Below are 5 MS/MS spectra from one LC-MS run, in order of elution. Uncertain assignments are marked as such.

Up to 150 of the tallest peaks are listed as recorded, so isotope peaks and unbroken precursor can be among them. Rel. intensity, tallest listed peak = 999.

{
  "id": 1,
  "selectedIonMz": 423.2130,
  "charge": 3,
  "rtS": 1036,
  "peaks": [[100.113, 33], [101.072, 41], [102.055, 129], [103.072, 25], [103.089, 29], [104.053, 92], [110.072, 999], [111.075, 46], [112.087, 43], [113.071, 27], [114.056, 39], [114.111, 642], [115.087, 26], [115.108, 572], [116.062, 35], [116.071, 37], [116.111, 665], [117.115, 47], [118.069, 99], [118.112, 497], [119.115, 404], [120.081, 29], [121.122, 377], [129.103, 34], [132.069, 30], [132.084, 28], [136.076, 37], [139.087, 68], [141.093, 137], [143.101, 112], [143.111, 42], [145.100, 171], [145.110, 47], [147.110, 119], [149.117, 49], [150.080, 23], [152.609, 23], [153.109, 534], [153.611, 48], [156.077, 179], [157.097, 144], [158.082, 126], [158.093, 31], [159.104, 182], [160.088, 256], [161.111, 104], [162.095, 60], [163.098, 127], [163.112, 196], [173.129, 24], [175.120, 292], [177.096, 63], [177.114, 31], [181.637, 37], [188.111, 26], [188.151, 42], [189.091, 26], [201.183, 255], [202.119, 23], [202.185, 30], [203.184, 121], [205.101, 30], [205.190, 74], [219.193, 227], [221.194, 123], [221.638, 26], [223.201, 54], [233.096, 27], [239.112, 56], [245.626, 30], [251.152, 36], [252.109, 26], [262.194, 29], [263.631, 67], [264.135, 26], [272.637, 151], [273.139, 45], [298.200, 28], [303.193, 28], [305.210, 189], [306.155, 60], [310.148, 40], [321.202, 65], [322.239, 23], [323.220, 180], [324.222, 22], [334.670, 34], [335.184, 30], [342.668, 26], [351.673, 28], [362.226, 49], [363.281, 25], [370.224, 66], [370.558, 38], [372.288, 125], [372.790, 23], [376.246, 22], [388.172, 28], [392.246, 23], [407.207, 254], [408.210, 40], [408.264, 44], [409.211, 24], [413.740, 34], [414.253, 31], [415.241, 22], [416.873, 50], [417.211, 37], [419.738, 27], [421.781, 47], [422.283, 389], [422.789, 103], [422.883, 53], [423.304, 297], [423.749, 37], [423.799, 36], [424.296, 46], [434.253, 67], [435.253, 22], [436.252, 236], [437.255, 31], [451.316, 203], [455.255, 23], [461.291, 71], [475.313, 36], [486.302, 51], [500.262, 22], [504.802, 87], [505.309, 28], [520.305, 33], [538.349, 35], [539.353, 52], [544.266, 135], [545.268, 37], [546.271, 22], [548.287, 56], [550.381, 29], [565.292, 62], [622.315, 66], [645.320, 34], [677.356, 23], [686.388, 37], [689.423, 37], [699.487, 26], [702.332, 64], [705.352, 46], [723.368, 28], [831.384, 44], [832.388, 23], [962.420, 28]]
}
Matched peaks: y1 at 175.120; y2 at 306.155; y3 at 407.207; y4 at 544.266; y4²⁺ at 272.637; y5 at 645.320; y6 at 702.332; y6²⁺ at 351.673; y7 at 831.384; b1 at 436.252; b2 at 565.292; b3 at 622.315; b4 at 723.368; y1-NH3 at 158.093; y4-H2O²⁺ at 263.631; y6-H2O²⁺ at 342.668; b4-H2O at 705.352; a1 at 408.264; precursor-H2O³⁺ at 416.873; precursor³⁺ at 422.883; E immonium at 102.055; M immonium at 104.053; H immonium at 110.072; R-NH3 immonium at 112.087; reporter ion at 114.111; reporter ion at 115.108; reporter ion at 116.111; reporter ion at 117.115; reporter ion at 118.112; reporter ion at 119.115; reporter ion at 121.122; H immonium isotope at 111.075; y4-H2O²⁺ isotope at 264.135; y4²⁺ isotope at 273.139; y3 isotope at 408.210; y3 2nd isotope at 409.211; precursor-H2O³⁺ isotope at 417.211; b1 isotope at 437.255; y4 isotope at 545.268; y4 2nd isotope at 546.271; y7 isotope at 832.388
Call: (+304.21)-MEGTHTMR with an M+1 precursor
Confidence: very high
Chemical formula: C44[13C]7H87N16[15N]O16S2 | Explained intensity: 46% | Observed mass: 1266.617 Da (M+1 peak) | Order not shown by the fragments: none

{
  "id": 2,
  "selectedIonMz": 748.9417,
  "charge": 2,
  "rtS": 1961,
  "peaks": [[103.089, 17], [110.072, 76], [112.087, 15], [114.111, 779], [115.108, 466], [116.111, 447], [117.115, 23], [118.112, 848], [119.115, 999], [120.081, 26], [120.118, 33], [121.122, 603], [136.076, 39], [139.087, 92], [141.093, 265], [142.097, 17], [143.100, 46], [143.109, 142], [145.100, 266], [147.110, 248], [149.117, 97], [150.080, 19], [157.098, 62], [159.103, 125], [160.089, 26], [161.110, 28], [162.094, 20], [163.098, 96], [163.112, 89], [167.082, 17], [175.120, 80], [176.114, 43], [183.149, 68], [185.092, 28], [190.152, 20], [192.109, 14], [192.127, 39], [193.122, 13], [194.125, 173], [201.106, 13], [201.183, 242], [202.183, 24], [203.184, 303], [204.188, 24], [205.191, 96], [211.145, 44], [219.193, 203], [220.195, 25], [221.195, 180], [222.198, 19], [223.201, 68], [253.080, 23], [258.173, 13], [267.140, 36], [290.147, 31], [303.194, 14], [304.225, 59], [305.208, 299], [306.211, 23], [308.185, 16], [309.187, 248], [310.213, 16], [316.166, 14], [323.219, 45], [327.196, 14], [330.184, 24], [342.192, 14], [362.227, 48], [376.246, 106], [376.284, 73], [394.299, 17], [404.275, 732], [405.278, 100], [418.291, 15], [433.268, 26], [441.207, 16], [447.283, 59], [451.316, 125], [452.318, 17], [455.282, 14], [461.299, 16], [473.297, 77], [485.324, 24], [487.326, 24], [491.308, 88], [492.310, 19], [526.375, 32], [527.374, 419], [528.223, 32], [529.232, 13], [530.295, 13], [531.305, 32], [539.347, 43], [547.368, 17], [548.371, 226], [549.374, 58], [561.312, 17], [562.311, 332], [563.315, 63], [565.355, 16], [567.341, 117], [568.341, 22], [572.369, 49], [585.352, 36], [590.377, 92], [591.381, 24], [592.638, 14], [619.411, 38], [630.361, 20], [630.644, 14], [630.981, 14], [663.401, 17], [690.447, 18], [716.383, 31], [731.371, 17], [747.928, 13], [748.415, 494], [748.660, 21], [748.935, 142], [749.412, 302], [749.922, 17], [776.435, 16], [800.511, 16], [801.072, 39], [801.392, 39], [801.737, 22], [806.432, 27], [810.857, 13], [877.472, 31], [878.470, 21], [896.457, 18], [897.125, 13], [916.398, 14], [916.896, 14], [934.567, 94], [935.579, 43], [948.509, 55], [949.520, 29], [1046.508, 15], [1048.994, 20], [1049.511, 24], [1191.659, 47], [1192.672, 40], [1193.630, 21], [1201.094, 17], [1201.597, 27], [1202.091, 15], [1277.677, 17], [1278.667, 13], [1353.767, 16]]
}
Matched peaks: y1 at 451.316; y2 at 548.371; y3 at 619.411; y4 at 690.447; y6 at 934.567; b1 at 376.246; b2 at 447.283; b3 at 562.311; b5 at 806.432; b6 at 877.472; b7 at 948.509; reporter ion at 114.111; reporter ion at 115.108; reporter ion at 116.111; reporter ion at 117.115; reporter ion at 118.112; reporter ion at 119.115; reporter ion at 120.118; reporter ion at 121.122; y1 isotope at 452.318; y2 isotope at 549.374; b3 isotope at 563.315; b6 isotope at 878.470; y6 isotope at 935.579; b7 isotope at 949.520
Call: (+304.21)-AADPFAAPK(+304.21) with an M+1 precursor
Confidence: high
Chemical formula: C55[13C]14H110N16[15N]2O18 | Explained intensity: 40% | Observed mass: 1495.869 Da (M+1 peak) | Order not shown by the fragments: P4-F5

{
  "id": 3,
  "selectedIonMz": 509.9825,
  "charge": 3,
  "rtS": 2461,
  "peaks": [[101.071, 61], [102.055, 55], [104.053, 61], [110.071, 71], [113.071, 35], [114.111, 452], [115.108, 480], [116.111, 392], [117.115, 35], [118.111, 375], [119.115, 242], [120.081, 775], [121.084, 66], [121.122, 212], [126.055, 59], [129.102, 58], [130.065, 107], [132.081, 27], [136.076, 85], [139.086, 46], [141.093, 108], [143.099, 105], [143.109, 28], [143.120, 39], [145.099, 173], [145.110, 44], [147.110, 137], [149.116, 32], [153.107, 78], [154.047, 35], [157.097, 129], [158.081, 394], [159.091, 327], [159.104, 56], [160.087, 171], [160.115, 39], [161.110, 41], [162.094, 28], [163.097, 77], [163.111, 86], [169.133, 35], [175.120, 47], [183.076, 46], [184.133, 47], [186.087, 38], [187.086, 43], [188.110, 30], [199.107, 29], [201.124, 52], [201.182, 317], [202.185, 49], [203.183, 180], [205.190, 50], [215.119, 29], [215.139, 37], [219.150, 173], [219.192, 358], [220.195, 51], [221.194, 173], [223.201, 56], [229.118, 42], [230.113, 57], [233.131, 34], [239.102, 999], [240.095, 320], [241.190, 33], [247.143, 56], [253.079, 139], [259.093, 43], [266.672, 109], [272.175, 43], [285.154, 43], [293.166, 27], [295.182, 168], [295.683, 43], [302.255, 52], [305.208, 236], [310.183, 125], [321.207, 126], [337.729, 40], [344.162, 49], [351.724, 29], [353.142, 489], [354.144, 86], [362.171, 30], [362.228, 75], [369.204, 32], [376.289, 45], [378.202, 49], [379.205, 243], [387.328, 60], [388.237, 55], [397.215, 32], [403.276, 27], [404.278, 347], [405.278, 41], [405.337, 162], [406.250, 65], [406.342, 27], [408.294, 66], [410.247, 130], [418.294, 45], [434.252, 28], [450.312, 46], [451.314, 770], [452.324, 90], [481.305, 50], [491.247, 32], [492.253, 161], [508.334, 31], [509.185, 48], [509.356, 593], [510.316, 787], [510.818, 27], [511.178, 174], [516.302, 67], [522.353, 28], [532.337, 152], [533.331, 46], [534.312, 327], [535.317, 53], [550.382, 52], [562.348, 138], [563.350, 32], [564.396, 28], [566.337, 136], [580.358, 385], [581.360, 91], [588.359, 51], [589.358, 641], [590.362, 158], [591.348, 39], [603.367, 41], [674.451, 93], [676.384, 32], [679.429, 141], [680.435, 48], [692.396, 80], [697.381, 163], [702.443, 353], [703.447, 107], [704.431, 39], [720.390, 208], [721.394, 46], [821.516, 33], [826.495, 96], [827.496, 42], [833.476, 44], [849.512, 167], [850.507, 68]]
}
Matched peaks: y1 at 451.314; y2 at 580.358; y3 at 679.429; y4 at 826.495; b1 at 404.278; b2 at 532.337; b3 at 589.358; b4 at 702.443; b5 at 849.512; y2-H2O at 562.348; a1 at 376.289; a4 at 674.451; a5 at 821.516; Q immonium at 101.071; E immonium at 102.055; reporter ion at 114.111; reporter ion at 115.108; reporter ion at 116.111; reporter ion at 117.115; reporter ion at 118.111; reporter ion at 119.115; reporter ion at 121.122; b1 isotope at 405.278; y2-H2O isotope at 563.350; y2 isotope at 581.360; b3 isotope at 590.362; y3 isotope at 680.435; b4 isotope at 703.447; y4 isotope at 827.496
Call: (+304.21)-VQGIFVEK(+304.21)
Confidence: very high
Chemical formula: C57[13C]14H118N16[15N]2O18 | Explained intensity: 31% | Observed mass: 1526.926 Da | Specificity: one end was not made by the enzyme | Order not shown by the fragments: none

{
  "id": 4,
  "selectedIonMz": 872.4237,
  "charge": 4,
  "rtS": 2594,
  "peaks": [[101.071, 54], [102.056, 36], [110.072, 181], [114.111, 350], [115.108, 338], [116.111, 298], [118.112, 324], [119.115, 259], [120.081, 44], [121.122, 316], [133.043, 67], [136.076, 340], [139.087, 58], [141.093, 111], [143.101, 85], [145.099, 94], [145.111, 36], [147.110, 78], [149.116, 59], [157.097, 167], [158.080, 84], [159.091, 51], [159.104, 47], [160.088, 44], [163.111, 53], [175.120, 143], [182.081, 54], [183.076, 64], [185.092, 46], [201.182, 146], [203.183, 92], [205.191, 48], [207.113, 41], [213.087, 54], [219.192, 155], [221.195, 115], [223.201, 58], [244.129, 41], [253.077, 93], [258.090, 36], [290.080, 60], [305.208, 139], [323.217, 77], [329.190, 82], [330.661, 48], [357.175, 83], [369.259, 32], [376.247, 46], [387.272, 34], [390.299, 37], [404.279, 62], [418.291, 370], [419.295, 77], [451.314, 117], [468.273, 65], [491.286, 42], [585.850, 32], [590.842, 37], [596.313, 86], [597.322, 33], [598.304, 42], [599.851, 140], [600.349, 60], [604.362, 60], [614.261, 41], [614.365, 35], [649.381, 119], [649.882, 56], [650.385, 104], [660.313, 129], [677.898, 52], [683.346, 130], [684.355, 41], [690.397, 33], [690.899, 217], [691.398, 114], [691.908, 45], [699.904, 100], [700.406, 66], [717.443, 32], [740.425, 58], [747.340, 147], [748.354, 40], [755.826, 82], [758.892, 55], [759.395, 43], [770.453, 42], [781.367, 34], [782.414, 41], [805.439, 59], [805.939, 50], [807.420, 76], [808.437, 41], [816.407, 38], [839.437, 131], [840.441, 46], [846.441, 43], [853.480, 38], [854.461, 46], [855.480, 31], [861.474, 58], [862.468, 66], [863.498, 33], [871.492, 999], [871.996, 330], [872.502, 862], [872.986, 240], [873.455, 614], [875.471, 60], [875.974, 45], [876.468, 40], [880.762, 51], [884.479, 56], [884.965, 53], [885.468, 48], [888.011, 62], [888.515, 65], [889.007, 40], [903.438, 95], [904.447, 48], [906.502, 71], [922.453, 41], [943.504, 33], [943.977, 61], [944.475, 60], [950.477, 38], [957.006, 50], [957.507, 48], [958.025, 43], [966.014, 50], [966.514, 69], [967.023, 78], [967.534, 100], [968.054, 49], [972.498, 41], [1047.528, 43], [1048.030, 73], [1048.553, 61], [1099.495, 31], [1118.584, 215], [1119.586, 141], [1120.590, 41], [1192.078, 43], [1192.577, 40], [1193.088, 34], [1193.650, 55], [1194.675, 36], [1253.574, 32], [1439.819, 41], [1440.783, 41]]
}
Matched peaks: y1 at 175.120; y3 at 329.190; y6 at 660.313; y6²⁺ at 330.661; y7 at 747.340; y9 at 903.438; b1 at 418.291; b5 at 861.474; b11²⁺ at 805.439; b13²⁺ at 884.479; b14²⁺ at 966.014; b15²⁺ at 1047.528; b17²⁺ at 1192.078; y6-CH4SO at 596.313; y7-CH4SO at 683.346; y8-CH4SO at 782.414; y9-CH4SO at 839.437; b13-H2O²⁺ at 875.471; b14-H2O²⁺ at 957.006; a1 at 390.299; GVS internal at 244.129; Q immonium at 101.071; E immonium at 102.056; H immonium at 110.072; C(cam) immonium at 133.043; Y immonium at 136.076; reporter ion at 114.111; reporter ion at 115.108; reporter ion at 116.111; reporter ion at 118.112; reporter ion at 119.115; reporter ion at 121.122; b1 isotope at 419.295; y7-CH4SO isotope at 684.355; b11²⁺ isotope at 805.939; y9-CH4SO isotope at 840.441; b13-H2O²⁺ isotope at 875.974; y9 isotope at 904.447; b14-H2O²⁺ isotope at 957.507; b14²⁺ isotope at 966.514; b14²⁺ 2nd isotope at 967.023; b15²⁺ isotope at 1048.030; b17²⁺ isotope at 1192.577; b17²⁺ 2nd isotope at 1193.088
Call: (+304.21)-LTMPNIQIEHQGTYYC(+57.02)EAQGVSPSM(+15.99)PGR with an M+2 precursor
Confidence: low
Not ruled out: (+304.21)-LTMPNIQIEHQGTYYC(+57.02)EAQGVSPSMP(+15.99)GR with an M+2 precursor (very low); (+304.21)-LTMPNIQIEHQGTYYC(+57.02)EAQGVSP(+15.99)SMPGR with an M+2 precursor (very low)
These differ only in where the modification sits.
Observed mass: 3485.666 Da (M+2 peak)

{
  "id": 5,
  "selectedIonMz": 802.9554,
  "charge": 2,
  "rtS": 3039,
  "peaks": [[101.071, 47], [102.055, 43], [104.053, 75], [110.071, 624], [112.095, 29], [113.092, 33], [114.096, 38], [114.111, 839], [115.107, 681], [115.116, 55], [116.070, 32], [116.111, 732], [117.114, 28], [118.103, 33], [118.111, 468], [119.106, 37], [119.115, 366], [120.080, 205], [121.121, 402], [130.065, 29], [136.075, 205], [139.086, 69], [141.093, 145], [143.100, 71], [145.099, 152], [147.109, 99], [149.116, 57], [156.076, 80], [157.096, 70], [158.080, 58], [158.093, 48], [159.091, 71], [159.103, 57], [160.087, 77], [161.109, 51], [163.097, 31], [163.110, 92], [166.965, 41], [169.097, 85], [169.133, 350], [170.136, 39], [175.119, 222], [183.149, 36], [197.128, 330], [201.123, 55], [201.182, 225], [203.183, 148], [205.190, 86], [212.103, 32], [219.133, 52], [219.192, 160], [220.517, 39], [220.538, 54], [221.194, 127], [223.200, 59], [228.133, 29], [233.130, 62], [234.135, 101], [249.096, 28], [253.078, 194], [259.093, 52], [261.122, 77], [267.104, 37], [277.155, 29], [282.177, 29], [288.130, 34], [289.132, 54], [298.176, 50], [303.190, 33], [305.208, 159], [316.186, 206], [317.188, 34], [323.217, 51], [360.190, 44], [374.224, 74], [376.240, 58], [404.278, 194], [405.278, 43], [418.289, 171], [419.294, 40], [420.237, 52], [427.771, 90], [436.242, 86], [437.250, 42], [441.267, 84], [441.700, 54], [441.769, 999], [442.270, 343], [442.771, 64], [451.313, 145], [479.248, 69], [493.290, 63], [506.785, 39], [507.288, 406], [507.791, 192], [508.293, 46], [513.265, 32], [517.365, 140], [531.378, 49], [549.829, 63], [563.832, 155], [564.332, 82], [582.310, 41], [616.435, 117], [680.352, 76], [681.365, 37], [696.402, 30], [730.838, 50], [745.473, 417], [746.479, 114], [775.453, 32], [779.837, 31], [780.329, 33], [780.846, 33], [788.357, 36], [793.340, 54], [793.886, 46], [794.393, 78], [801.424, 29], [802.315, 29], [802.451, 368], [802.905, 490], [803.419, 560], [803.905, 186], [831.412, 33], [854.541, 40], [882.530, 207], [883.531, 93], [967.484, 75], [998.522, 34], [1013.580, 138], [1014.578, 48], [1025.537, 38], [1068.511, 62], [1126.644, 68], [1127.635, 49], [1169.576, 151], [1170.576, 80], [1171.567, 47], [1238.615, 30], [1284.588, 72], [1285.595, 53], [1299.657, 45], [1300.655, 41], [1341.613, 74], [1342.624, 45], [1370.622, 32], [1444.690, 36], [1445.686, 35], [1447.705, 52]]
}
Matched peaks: y2 at 219.133; y3 at 316.186; y4 at 479.248; b1 at 404.278; b2 at 517.365; b3 at 616.435; b4 at 745.473; b5 at 882.530; b5²⁺ at 441.769; b6 at 1013.580; b6²⁺ at 507.288; b7 at 1126.644; b7²⁺ at 563.832; y1-H2O at 102.055; y2-H2O at 201.123; y3-H2O at 298.176; a5 at 854.541; YPV internal at 360.190; M immonium at 104.053; H immonium at 110.071; Y immonium at 136.075; reporter ion at 114.111; reporter ion at 115.107; reporter ion at 115.116; reporter ion at 116.111; reporter ion at 117.114; reporter ion at 118.103; reporter ion at 118.111; reporter ion at 119.106; reporter ion at 119.115; reporter ion at 121.121; y3 isotope at 317.188; b1 isotope at 405.278; b5²⁺ isotope at 442.270; b5²⁺ 2nd isotope at 442.771; b6²⁺ isotope at 507.791; b6²⁺ 2nd isotope at 508.293; b7²⁺ isotope at 564.332; b4 isotope at 746.479; b5 isotope at 883.531; b6 isotope at 1014.578
Call: (+304.21)-VIVEHMIYPVT
Confidence: very high
Chemical formula: C68[13C]7H121N16[15N]O19S | Explained intensity: 50% | Observed mass: 1603.896 Da | Specificity: one end was not made by the enzyme | Order not shown by the fragments: V10-T11

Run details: Organism of origin: Penaeus vannamei. Experimental condition: material: hepatopancreas; treatment: white spot syndrome virus infection; time: 12 h post infection. The proteins underwent trypsin digestion. MS instrument: Q Exactive HF.